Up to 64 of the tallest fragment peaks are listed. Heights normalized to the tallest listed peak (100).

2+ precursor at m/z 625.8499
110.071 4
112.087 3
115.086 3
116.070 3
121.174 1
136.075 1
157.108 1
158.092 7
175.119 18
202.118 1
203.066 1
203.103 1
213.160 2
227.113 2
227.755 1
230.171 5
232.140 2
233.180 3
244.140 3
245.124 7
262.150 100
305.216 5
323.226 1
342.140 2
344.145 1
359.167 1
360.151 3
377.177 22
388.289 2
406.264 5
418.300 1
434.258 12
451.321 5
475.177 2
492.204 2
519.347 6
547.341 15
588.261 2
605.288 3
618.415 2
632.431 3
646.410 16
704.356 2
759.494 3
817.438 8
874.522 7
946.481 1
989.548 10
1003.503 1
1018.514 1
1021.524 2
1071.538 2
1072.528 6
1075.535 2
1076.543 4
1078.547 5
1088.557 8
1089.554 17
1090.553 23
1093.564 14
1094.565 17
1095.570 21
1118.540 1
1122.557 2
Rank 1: (tmtpro)-ELVLDN(deam)SR 99%
Mass error: +1.1 ppm; Bonds covered: 7 of 7; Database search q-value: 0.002; Organism: Homo sapiens; Stretches of unproven order: none
Marked peaks:
- immonium R-NH3, 112.087
- y1-H2O, 157.108
- y1-NH3, 158.092
- y1, 175.119
- internal N(deam)S, 203.066
- internal LV, 213.160
- y2-H2O, 244.140
- y2-NH3, 245.124
- y2, 262.150
- tag ion, 305.216
- internal LDN(deam), 344.145
- y3-H2O, 359.167
- y3-NH3, 360.151
- y3, 377.177
- a1, 406.264
- b1, 434.258
- y4-NH3, 475.177
- y4, 492.204
- a2, 519.347
- b2, 547.341
- y5-NH3, 588.261
- y5, 605.288
- a3, 618.415
- b3, 646.410
- y6, 704.356
- b4, 759.494
- y7, 817.438
- b5, 874.522
- b6, 989.548

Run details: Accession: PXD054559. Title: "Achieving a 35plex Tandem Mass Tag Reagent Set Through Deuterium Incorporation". Species: Homo sapiens. Recorded for this sample: material: cells. Protein digestion was performed with trypsin. The fragments were produced by HCD.